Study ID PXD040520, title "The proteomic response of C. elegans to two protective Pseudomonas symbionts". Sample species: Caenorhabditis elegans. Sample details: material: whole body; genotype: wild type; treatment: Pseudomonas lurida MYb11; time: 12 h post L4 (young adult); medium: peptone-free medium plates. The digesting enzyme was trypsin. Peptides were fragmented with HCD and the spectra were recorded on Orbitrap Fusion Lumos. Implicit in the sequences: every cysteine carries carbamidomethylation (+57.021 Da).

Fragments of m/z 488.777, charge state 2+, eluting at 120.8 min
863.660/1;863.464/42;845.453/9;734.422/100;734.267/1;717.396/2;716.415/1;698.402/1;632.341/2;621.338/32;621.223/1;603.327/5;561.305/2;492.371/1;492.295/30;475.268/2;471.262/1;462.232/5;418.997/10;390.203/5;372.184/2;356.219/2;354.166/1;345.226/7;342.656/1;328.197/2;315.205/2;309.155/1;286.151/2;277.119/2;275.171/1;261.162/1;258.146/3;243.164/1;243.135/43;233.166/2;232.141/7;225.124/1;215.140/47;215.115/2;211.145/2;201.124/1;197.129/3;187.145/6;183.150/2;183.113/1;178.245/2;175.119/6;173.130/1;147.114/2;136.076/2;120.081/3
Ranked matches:
#1 IELEFLGR - very high
PTMs: none; Chemical formula: C45H73N11O13; Share of listed intensity explained: 85%; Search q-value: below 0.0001; Taxon: Caenorhabditis elegans; Observed mass: 975.539 Da; Stretches of unproven order: none
Fragment annotation: y1 (175.119) | y2 (232.141) | y3 (345.226) | y4 (492.295) | y5 (621.338) | y6 (734.422) | y7 (863.464) | b2 (243.135) | b3 (356.219) | y2-NH3 (215.115) | y3-NH3 (328.197) | y4-NH3 (475.268) | y5-H2O (603.327) | y6-H2O (716.415) | y6-NH3 (717.396) | y7-H2O (845.453) | b2-H2O (225.124) | a2 (215.140) | internal FL-CO (233.166) | internal FL (261.162) | internal EF (277.119) | internal LEF (390.203) | imm. F (120.081)